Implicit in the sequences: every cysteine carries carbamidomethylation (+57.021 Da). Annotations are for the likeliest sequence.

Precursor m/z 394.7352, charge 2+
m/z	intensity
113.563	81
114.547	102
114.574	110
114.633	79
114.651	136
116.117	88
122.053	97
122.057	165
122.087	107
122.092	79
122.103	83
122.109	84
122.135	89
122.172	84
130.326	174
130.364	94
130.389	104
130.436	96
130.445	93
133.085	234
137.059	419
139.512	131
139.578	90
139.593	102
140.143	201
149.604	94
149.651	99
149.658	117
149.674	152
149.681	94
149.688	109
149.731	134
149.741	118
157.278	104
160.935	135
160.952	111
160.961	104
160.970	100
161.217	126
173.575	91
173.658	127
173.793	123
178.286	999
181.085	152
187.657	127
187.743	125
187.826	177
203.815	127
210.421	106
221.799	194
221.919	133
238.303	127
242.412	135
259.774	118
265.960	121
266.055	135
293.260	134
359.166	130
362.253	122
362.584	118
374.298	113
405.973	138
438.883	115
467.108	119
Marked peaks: 359.17 b3 +RDS
Top hit: RDSIIGK
Confidence in the match: uncertain
Other contenders: n/a
Precursor neutral mass: 787.456 Da

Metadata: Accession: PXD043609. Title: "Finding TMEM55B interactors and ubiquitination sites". Sample origin: Homo sapiens. Sample details: strain: U2OS; material: cells; genotype: overexpression of TMEM55B-GFP; extract: GFP immunoprecipitation, gel bands. Protein cleavage by trypsin. Tandem mass spectra were obtained on Orbitrap Fusion Lumos by means of HCD fragmentation.